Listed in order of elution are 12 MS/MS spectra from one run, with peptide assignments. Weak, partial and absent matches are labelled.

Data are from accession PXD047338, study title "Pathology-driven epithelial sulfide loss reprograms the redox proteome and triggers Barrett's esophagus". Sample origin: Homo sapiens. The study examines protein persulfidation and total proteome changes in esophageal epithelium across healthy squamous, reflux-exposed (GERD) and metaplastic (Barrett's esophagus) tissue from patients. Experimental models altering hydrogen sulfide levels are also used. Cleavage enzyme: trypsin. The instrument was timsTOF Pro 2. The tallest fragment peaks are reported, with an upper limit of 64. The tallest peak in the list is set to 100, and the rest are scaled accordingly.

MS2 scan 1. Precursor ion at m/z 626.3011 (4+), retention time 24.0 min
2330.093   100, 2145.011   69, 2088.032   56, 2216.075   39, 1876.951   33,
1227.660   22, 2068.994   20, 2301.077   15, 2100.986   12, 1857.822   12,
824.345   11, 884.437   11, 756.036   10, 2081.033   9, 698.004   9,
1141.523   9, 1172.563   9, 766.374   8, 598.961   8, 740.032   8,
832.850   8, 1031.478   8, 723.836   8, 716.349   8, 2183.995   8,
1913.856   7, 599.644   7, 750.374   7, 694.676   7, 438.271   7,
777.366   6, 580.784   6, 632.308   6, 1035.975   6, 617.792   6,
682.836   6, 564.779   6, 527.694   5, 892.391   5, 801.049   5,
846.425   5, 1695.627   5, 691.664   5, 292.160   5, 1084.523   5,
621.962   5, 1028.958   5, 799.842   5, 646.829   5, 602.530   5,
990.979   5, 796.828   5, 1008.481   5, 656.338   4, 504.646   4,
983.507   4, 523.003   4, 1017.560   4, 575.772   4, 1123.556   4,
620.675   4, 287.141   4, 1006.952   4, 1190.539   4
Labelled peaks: y3 (438.271), y7 (884.437), y8 (1031.478), y13²⁺ (777.366), y18 (2088.032), y19 (2145.011), y20 (2216.075), y21 (2330.093), y22³⁺ (801.049), b12 (1123.556), y6-NH3 (766.374), y18-NH3²⁺ (1035.975), y19-CH4SO (2081.033)
Suggested sequence: TANAGPPRPSSSGYKM(+15.99)TTEDYKK
Confidence: high, 90%
Alternative assignments: n/a
PTMs: oxidation on M16; Chemical formula: C106H168N30O38S; Bonds covered: 10 of 22; Protein's organism: Homo sapiens; Neutral mass: 2501.175 Da

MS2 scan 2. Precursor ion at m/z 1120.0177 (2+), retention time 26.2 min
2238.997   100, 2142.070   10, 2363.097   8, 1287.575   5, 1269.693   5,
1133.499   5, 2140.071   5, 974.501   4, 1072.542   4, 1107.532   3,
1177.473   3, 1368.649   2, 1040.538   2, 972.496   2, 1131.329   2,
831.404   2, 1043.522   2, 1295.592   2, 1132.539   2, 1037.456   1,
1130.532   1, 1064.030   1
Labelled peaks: nothing assigned
Suggested sequence: no peptide assigned
Neutral mass: 2238.021 Da

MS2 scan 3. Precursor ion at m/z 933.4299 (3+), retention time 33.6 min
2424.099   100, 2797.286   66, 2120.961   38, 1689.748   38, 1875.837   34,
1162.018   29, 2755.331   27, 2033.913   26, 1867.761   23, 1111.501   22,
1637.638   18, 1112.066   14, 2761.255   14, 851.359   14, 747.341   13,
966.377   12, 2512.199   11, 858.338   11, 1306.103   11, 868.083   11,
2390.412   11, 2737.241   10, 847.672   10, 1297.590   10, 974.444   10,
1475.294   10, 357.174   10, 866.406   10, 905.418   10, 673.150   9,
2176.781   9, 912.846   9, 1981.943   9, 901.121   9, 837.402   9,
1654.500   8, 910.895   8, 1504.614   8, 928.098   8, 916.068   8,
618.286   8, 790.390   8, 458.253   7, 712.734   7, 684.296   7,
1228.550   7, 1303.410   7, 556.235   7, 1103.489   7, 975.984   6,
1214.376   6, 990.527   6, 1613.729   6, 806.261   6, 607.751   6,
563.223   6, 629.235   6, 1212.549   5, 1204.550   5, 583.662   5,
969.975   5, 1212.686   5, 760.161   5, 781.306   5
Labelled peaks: b8 (905.418), b14²⁺ (837.402), b16²⁺ (969.975), b21 (2424.099), b21²⁺ (1212.549), b13-NH3²⁺ (747.341)
Suggested sequence: AISSNM(+15.99)REDITYLYKHPEGSDAER
Confidence: low, 60%
Alternative assignments: something else (low, 40%)
Neutral mass: 2797.268 Da

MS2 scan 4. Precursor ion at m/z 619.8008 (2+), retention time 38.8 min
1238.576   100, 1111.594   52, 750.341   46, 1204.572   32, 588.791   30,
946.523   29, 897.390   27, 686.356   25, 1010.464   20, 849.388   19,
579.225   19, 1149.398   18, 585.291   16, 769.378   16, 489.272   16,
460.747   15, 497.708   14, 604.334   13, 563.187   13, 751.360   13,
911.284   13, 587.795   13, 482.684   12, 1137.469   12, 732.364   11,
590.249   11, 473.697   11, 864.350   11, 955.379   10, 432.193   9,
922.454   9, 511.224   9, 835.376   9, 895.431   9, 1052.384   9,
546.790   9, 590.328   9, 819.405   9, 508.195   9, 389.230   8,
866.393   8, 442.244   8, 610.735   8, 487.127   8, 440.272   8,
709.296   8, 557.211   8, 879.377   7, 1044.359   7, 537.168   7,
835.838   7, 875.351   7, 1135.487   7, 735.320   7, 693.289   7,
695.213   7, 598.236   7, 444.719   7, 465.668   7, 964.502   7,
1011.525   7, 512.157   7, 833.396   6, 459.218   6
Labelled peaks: y4 (489.272), y7 (897.390), y8 (1010.464), b7 (849.388), y6-CH4SO (686.356), y7-CH4SO (833.396), y7-H2O (879.377), p-CH4SO²⁺ (587.795)
Suggested sequence: LDLM(+15.99)M(+15.99)NVNTR
Confidence: low, 45%
Alternative assignments: something else (low, 55%)
Neutral mass: 1237.587 Da

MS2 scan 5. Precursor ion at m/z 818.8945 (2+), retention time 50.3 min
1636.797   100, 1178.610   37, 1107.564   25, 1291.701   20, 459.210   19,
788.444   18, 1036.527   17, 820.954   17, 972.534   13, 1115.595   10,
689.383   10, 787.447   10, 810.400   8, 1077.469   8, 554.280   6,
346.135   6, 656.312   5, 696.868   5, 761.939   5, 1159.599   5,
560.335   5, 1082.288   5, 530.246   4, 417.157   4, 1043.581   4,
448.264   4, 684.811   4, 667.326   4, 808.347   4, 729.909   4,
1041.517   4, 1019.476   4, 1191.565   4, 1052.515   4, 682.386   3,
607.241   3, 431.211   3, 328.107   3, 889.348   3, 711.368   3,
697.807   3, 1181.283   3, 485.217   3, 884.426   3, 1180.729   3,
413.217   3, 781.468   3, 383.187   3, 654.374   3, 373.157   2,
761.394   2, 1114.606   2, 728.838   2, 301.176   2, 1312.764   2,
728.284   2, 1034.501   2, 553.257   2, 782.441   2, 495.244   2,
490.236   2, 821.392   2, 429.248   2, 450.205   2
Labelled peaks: y5 (560.335), y6 (689.383), y7 (788.444), y9 (1036.527), y10 (1107.564), y10²⁺ (554.280), y11 (1178.610), y12 (1291.701), y14²⁺ (761.394), b4 (459.210), b5 (530.246), b10 (1077.469), y4-H2O (429.248), y9-CH4SO (972.534), y11-CH4SO (1114.606), a4 (431.211), p-NH3²⁺ (810.400), p (1636.797)
Suggested sequence: DTELAATM(+15.99)VELGKDK
Confidence: high, 90%
Alternative assignments: n/a
PTMs: oxidation on M8; Chemical formula: C68H117N17O27S; Bonds covered: 8 of 14; Protein's organism: Homo sapiens; Neutral mass: 1635.774 Da

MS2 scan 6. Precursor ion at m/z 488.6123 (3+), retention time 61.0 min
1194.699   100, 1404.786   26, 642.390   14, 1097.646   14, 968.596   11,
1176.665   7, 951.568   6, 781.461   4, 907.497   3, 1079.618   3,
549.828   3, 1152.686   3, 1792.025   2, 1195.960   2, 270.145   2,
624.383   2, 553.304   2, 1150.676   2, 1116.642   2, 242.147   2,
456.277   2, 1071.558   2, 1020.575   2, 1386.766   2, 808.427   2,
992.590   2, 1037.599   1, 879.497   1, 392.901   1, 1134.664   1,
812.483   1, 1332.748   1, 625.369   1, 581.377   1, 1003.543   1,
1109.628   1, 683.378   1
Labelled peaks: nothing assigned
Suggested sequence: no confident match
Neutral mass: 1462.815 Da

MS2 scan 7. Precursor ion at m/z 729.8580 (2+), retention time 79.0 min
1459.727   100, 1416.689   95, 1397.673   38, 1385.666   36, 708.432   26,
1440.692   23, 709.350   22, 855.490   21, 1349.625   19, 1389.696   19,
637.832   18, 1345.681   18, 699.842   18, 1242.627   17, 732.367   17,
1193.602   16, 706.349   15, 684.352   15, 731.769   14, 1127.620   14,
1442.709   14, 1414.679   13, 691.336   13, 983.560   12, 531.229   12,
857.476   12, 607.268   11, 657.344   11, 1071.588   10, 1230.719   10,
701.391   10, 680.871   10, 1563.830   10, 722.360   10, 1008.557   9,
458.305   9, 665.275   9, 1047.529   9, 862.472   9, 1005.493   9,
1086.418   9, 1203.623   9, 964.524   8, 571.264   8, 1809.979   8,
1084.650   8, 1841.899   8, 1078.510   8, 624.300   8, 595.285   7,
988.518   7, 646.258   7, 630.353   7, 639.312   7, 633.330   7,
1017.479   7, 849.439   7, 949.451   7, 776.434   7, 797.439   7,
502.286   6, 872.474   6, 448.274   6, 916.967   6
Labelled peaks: nothing assigned
Suggested sequence: not identified
Neutral mass: 1457.701 Da

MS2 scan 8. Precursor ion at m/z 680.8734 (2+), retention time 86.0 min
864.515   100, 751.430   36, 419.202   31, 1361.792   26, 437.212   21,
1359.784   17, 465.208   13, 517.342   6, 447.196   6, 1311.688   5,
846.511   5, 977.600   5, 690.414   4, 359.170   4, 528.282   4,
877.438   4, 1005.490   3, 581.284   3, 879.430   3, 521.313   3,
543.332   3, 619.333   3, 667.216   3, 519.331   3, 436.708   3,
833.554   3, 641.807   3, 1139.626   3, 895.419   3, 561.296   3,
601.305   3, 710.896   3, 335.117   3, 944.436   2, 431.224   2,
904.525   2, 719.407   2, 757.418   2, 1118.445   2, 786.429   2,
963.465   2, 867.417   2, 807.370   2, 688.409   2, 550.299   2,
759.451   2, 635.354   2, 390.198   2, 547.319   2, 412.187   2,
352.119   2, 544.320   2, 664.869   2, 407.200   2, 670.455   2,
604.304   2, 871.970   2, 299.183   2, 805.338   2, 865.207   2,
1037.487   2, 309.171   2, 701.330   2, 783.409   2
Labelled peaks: nothing assigned
Suggested sequence: unidentified
Neutral mass: 1359.732 Da

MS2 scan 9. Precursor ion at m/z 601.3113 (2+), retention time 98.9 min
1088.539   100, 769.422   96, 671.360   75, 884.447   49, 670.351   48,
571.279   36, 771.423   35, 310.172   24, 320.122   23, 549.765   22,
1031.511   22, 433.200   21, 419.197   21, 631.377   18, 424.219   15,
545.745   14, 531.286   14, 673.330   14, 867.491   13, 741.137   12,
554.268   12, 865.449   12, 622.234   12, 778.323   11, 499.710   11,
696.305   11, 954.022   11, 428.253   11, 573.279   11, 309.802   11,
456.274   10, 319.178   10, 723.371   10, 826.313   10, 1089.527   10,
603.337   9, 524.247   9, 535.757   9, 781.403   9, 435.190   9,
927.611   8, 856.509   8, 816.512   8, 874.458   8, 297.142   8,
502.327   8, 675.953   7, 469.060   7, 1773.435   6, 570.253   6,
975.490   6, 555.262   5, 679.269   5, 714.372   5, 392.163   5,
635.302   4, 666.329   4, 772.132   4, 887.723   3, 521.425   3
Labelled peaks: y2 (310.172), y3 (424.219), y4 (571.279), y5 (670.351), y6 (769.422), y7 (884.447), y8 (1031.511), y9 (1088.539), b4 (433.200), y4-NH3 (554.268), y9-H2O²⁺ (535.757), b8-H2O (874.458), int. GFD (320.122), int. VFNY (524.247)
Suggested sequence: LGFDVVFNYK
Confidence: very high, 99%
Alternative assignments: n/a
PTMs: none; Chemical formula: C59H84N12O15; Bonds covered: 8 of 9; Protein's organism: Homo sapiens; Neutral mass: 1200.608 Da

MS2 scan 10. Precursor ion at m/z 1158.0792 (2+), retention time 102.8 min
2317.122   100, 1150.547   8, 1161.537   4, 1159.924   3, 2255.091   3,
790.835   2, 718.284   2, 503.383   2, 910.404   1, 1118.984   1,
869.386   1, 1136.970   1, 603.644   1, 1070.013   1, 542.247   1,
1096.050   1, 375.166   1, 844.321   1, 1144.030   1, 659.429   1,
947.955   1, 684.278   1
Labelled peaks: nothing assigned
Suggested sequence: unknown
Neutral mass: 2314.144 Da

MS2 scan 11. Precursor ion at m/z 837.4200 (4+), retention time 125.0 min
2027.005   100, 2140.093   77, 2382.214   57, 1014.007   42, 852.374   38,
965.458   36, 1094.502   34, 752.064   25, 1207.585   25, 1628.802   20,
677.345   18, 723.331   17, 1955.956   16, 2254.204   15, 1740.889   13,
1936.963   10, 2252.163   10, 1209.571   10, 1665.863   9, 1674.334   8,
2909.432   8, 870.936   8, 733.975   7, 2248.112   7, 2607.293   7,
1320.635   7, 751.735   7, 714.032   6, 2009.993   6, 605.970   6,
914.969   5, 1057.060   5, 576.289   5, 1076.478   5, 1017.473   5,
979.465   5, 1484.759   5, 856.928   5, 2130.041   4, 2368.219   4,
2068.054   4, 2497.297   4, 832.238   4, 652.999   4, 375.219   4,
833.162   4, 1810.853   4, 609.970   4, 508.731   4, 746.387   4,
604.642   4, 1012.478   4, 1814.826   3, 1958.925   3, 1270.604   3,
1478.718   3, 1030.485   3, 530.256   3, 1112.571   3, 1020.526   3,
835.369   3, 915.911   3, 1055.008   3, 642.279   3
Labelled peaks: y3 (375.219), y5 (576.289), y6 (723.331), y7 (852.374), y8 (965.458), y9 (1094.502), y10 (1207.585), b16 (1740.889), b16²⁺ (870.936), b17³⁺ (609.970), b18 (1955.956), b19 (2027.005), b19²⁺ (1014.007), b20 (2140.093), b20³⁺ (714.032), b21³⁺ (751.735), b22 (2382.214), y9-H2O (1076.478), b19-NH3 (2009.993), b24-NH3 (2607.293), p-NH3⁴⁺ (833.162)
Suggested sequence: IVKPNGEKPDEFESGISQALLELEM(+15.99)NSDLK
Confidence: high, 90%
Alternative assignments: n/a
PTMs: oxidation on M25; Chemical formula: C145H236N36O52S; Bonds covered: 11 of 29; Protein's organism: Homo sapiens; Neutral mass: 3345.651 Da

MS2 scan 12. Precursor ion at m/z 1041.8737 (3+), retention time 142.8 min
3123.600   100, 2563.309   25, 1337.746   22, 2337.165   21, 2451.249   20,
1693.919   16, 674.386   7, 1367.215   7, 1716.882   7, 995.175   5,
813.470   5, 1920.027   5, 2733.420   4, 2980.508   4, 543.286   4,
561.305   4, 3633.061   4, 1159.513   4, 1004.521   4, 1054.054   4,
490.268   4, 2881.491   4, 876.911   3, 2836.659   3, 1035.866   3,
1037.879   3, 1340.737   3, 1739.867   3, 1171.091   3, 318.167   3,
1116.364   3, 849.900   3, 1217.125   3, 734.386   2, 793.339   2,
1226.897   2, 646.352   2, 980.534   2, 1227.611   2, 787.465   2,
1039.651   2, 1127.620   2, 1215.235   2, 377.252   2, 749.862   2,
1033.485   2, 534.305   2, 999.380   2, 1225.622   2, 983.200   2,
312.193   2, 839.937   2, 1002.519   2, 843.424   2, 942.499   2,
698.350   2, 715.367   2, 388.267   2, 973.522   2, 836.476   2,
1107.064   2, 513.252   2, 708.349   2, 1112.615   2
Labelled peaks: y18²⁺ (1004.521), y19²⁺ (1054.054), y21 (2337.165), y22²⁺ (1225.622), y23 (2563.309), y25 (2733.420), y25²⁺ (1367.215), b6 (561.305), b7 (674.386), b8 (787.465), y22-NH3²⁺ (1217.125), b6-H2O (543.286), b21-NH3²⁺ (1107.064), p-H2O³⁺ (1035.866), p (3123.600)
Suggested sequence: AATFGLILDDVSLTHLTFGKEFTEAVEAK
Confidence: high, 90%
Alternative assignments: n/a
PTMs: none; Chemical formula: C143H223N33O45; Bonds covered: 6 of 28; Protein's organism: Homo sapiens; Neutral mass: 3122.599 Da